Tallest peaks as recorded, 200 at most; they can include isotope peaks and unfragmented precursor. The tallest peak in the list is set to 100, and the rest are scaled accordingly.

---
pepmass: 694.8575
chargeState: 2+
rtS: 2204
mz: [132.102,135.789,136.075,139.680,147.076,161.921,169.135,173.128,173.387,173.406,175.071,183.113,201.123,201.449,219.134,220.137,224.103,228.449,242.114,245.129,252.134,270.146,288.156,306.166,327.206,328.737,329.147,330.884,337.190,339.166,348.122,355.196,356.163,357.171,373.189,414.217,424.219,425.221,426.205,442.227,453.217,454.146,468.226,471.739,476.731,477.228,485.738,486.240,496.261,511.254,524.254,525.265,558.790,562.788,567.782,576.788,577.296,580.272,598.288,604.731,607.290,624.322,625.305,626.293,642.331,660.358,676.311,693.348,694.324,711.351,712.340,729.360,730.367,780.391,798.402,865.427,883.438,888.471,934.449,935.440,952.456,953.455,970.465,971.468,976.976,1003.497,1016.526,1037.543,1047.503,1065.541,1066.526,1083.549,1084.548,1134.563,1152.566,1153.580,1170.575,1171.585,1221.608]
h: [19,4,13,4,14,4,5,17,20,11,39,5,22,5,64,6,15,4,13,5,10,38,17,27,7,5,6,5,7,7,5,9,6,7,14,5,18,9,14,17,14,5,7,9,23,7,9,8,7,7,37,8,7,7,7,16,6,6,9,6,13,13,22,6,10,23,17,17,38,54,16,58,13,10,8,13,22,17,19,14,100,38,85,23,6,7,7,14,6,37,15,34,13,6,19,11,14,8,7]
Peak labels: 132.102 y1; 219.134 y2; 306.166 y3; 660.358 y7; 1016.526 y11; 373.189 b3; 642.331 b6; 729.360 b7; 883.438 b9; 970.465 b10; 1083.549 b11; 1170.575 b12; 201.123 y2-H2O; 288.156 y3-H2O; 356.163 b3-NH3; 453.217 b4-NH3; 524.254 b5-NH3; 624.322 b6-H2O; 625.305 b6-NH3; 711.351 b7-H2O; 712.340 b7-NH3; 865.427 b9-H2O; 952.456 b10-H2O; 1065.541 b11-H2O; 1066.526 b11-NH3; 1152.566 b12-H2O; 147.076 SS-CO internal; 175.071 SS internal; 224.103 SPG-H2O internal; 242.114 SPG internal; 245.129 PF internal; 252.134 PAT-H2O internal; 270.146 PAT internal; 329.147 SPGS internal; 355.196 PGSI internal; 511.254 PATSPG internal; 220.137 y2 isotope; 730.367 b7 isotope; 953.455 b10-H2O isotope; 971.468 b10 isotope; 1084.548 b11 isotope; 1171.585 b12 isotope
Plausible peptides:
1) QPFPATSPGSISSL - confident
PTMs: none; Explained intensity: 65%; Cleavages seen: 8 of 13; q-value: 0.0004; Species: Ferrimicrobium acidiphilum; Neutral mass: 1387.700 Da; Order not fixed by the main ion series: Q1-F3, P4-T6, P8-G9

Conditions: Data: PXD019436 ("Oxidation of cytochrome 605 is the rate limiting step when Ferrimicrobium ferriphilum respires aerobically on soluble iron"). The sample was obtained from Ferrimicrobium acidiphilum DSM 19497. Sample conditions: run type: fraction series; strain: DSM 19497; material: cells; fraction: basic reverse phase fraction 09. Enzyme: trypsin. Note that the data were acquired on Orbitrap Fusion with HCD fragmentation.